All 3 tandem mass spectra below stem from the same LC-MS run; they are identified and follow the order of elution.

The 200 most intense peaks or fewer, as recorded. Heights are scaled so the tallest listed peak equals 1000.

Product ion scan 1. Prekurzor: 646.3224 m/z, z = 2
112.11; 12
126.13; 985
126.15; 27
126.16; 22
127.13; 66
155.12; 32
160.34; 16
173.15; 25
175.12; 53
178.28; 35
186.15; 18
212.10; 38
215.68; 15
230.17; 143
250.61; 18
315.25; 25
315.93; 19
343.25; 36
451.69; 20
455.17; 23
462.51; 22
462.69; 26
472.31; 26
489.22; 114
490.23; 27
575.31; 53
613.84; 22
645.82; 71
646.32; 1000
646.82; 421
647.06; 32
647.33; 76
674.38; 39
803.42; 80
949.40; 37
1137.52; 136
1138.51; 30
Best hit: [+229.1629]-LECVEPNCR (confidence 0.90)
Assigned peaks: 126.13: tag reporter | 127.13: tag reporter | 175.12: y1 | 230.17: tag ion | 343.25: b1 | 489.22: y4 | 490.23: y4 13C | 575.31: b3 | 646.32: prec++ | 646.82: prec++ 13C | 674.38: b4 | 803.42: b5 | 949.40: y8

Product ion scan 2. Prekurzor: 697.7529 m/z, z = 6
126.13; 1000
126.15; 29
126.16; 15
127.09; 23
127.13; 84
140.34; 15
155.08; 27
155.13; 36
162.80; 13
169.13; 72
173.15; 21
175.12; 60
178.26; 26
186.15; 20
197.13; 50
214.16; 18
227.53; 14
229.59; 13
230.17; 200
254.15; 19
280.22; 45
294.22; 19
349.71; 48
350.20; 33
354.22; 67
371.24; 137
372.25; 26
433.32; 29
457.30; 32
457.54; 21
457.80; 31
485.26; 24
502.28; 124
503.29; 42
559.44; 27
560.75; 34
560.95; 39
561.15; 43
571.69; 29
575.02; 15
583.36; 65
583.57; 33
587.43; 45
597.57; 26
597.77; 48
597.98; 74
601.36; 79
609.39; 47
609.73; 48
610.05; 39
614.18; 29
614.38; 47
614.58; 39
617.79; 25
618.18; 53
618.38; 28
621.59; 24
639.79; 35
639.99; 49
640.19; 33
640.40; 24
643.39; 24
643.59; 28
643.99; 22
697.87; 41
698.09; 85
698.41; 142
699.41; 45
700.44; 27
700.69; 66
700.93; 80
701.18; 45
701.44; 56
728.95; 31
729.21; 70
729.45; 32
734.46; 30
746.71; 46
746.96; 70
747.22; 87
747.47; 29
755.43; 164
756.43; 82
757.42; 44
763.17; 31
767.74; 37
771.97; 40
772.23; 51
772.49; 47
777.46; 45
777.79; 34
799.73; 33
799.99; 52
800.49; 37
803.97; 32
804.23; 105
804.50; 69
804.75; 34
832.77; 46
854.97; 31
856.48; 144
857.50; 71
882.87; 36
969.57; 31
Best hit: (tmt)-K(tmt)PSAPK(tmt)K(tmt)GDSSAEELK(tmt)LATQLTGPVMPVR (confidence 0.90)
Assigned peaks: 126.13: tag reporter | 127.13: tag reporter | 175.12: y1 | 230.17: tag ion | 254.15: int(GPV) | 294.22: b1++ | 349.71: y6++ | 354.22: y3-NH3 | 371.24: y3 | 485.26: y4-NH3 | 502.28: y4 | 559.44: a1 | 587.43: b1 | 601.36: y5 | 609.39: b9+++ | 609.73: b9+++ 13C | 618.38: y15+++ | 755.43: y7 | 756.43: y7 13C | 856.48: y8 | 969.57: y9

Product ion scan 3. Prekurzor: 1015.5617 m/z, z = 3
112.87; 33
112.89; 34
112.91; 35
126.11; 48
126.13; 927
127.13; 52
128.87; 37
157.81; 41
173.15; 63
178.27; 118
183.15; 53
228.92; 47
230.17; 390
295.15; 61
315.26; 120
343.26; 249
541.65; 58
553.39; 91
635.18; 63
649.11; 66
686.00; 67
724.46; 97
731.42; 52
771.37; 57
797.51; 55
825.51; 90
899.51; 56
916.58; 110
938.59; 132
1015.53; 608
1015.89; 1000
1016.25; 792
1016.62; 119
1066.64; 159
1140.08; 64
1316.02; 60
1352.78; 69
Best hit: (tmt)-LPIGNTIQPSQAATFMNDAIEK(tmt)AR (confidence 0.90)
Assigned peaks: 126.13: tag reporter | 127.13: tag reporter | 230.17: tag ion | 315.26: a1 | 343.26: b1 | 553.39: b3 | 724.46: b5 | 797.51: a6 | 825.51: b6 | 916.58: y6 | 938.59: b7 | 1066.64: b8

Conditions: The study's record names Homo sapiens and Rattus norvegicus. Peptides were generated by digestion with Arg-C. MS/MS on Orbitrap Fusion Lumos, fragmentation by HCD.